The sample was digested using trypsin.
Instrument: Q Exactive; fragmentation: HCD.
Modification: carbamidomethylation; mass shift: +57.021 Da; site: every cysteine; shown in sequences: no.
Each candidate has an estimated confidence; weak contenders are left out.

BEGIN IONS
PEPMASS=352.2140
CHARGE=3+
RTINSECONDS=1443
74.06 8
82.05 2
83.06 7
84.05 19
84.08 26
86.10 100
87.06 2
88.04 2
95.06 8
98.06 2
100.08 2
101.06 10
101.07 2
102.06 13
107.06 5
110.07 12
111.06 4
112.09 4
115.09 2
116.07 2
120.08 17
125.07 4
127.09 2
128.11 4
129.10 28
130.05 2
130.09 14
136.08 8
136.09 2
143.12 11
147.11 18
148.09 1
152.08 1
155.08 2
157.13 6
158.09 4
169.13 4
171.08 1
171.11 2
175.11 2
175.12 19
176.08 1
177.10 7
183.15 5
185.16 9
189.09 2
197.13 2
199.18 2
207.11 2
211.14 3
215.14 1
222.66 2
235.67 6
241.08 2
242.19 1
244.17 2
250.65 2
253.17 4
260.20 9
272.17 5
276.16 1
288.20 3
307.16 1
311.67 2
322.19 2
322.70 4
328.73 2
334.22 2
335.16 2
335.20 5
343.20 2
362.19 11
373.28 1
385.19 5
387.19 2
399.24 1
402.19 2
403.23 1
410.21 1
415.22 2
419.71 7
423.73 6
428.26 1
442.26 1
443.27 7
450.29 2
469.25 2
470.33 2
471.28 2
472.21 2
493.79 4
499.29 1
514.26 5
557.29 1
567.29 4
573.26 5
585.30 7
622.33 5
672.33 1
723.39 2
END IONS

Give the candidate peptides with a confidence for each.
LREEGPIIK (99%)

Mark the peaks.
y1++ at 74.06 | Imm-E-H2O at 84.05 | Imm-K-NH3 at 84.08 | Imm-L/I at 86.10 | Imm-E at 102.06 | Imm-R-NH3 at 112.09 | b2-NH3++ at 127.09 | y1-H2O at 129.10 | y1-NH3 at 130.09 | y1 at 147.11 | y4++ at 235.67 | y2-H2O at 242.19 | b2-NH3 at 253.17 | y2 at 260.20 | y3 at 373.28 | b3 at 399.24 | y4 at 470.33 | y8++ at 471.28 | b5-H2O at 567.29 | b5 at 585.30

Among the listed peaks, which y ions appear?
y1, y2, y3, y4 and y8.

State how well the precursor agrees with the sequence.
The theoretical m/z is 352.2134, which gives an error of +1.8 ppm.

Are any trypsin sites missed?
After R2; 1 in total.

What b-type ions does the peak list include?
b3 and b5.